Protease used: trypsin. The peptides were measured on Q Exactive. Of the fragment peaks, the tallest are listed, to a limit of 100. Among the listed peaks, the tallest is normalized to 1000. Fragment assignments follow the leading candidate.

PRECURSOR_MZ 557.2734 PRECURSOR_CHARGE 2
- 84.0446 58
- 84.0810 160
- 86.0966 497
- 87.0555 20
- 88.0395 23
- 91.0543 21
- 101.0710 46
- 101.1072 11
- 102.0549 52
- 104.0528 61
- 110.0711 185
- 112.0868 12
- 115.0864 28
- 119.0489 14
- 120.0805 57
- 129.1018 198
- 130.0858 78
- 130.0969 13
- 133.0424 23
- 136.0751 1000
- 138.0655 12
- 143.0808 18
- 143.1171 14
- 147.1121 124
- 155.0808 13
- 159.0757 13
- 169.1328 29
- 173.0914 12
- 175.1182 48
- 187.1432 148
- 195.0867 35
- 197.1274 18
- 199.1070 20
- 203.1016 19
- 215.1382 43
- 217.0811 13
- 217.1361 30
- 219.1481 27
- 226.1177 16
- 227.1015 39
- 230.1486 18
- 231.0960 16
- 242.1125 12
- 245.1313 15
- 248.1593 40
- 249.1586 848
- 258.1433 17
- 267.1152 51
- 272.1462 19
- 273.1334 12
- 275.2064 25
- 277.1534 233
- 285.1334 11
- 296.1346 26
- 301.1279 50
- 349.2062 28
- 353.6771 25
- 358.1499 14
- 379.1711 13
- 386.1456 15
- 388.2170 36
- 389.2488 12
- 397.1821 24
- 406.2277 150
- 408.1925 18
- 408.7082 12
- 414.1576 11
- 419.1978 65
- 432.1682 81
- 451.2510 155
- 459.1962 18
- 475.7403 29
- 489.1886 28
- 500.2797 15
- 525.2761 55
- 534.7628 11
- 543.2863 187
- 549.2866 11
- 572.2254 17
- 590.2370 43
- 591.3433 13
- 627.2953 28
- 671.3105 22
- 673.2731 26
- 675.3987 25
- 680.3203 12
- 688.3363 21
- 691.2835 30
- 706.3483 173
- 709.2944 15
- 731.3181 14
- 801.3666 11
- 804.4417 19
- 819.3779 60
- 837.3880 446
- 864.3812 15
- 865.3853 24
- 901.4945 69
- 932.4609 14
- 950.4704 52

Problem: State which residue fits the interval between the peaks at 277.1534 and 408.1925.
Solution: gap=131.0391; residue=methionine (M); residue mass=131.0405

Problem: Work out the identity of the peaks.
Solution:
  147.11 y1 +K
  248.16 y2 +T
  349.21 y3 +T
  406.23 y4 +G
  543.29 y5 +H
  272.15 y5 2+
  706.35 y6 +Y
  353.68 y6 2+
  837.39 y7 +M
  419.20 y7 2+
  950.47 y8 +I
  475.74 y8 2+
  277.15 b2 +YI
  408.19 b3 +M
  129.10 y1-H2O
  130.09 y1-NH3
  230.15 y2-H2O
  388.22 y4-H2O
  525.28 y5-H2O
  688.34 y6-H2O
  819.38 y7-H2O
  932.46 y8-H2O
  249.16 a2
  159.08 internal GT
  195.09 internal HG
  203.10 internal TT
  217.14 internal IM-CO
  245.13 internal IM
  273.13 internal YH-CO
  296.13 internal HGT
  301.13 internal YH
  358.15 internal YHG
  397.18 internal HGTT
  432.17 internal MYH
  459.20 internal YHGT
  489.19 internal MYHG
  84.08 immonium K-NH3
  86.10 immonium L/I
  101.11 immonium K
  104.05 immonium M
  110.07 immonium H
  136.08 immonium Y

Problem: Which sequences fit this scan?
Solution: YIMYHGTTK
Conf.: confident, 99%

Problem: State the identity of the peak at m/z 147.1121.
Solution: What appears at m/z 147.1121 is y1, namely the last residue (K), charge 1+.

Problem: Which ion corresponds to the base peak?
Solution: The peak at m/z 136.0751 belongs to immonium Y, i.e. the immonium ion of tyrosine.